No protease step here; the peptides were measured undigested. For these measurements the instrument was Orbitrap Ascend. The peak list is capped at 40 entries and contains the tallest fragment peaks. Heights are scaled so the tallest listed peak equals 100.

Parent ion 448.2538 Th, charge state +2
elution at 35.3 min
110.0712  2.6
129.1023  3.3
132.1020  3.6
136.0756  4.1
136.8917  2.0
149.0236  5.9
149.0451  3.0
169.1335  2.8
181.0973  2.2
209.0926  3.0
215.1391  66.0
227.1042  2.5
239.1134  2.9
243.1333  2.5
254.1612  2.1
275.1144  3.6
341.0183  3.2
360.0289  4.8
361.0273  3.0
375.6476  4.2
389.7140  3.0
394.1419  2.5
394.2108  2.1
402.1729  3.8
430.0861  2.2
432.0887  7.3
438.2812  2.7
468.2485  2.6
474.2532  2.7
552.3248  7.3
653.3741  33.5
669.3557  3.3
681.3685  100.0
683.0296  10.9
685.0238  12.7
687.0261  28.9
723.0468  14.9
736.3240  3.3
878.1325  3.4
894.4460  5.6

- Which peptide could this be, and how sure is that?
  RPLAGGEPV - 0.95

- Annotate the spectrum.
  y2 = 215.1391, b2 = 254.1612, b4 = 438.2812, b6 = 552.3248, b7 = 681.3685, b8^2 = 389.7140, a7 = 653.3741, internal-EP-18 = 209.0926, internal-EP = 227.1042

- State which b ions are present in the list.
  b2, b4, b6, b7 and b8.